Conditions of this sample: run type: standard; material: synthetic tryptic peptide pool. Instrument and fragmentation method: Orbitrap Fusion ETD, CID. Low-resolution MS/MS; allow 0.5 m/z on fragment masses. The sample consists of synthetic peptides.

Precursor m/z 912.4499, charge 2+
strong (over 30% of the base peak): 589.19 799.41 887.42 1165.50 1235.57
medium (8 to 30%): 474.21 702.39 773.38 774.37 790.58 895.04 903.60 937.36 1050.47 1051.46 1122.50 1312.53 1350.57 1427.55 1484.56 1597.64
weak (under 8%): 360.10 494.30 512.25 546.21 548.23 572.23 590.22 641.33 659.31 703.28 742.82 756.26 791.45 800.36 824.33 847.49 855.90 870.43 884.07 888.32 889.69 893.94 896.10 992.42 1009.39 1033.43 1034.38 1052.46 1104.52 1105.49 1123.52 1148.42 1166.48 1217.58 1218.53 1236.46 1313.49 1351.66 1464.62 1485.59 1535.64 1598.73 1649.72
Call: IILGDFDYNAIDNANR
Match confidence: 99%
Monoisotopic mass: 1822.8850 Da
Bonds covered: 15 of 15
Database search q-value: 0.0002
Precursor neutral mass: 1822.885 Da
Order not shown by the fragments: none
Fragment matches: 360.10 y3, 474.21 y4, 494.30 b5-H2O, 512.25 b5, 572.23 y5-NH3, 589.19 y5, 590.22 y5 iso1, 641.33 b6-H2O, 659.31 b6, 702.39 y6, 703.28 y6 iso1, 742.82 y13++, 773.38 y7, 774.37 b7, 790.58 y14-H2O++, 799.41 y14++, 855.90 y15++, 870.43 y8-NH3, 887.42 y8, 888.32 y8 iso1, 903.60 precursor-H2O++, 937.36 b8, 1034.38 b9-NH3, 1050.47 y9, 1051.46 b9, 1052.46 b9 iso1, 1104.52 b10-H2O, 1105.49 b10-NH3, 1122.50 b10, 1123.52 b10 iso1, 1148.42 y10-NH3, 1165.50 y10, 1166.48 y10 iso1, 1217.58 b11-H2O, 1218.53 b11-NH3, 1235.57 b11, 1236.46 b11 iso1, 1312.53 y11, 1313.49 y11 iso1, 1350.57 b12, 1351.66 b12 iso1, 1427.55 y12, 1464.62 b13, 1484.56 y13, 1485.59 y13 iso1, 1535.64 b14, 1597.64 y14, 1598.73 y14 iso1, 1649.72 b15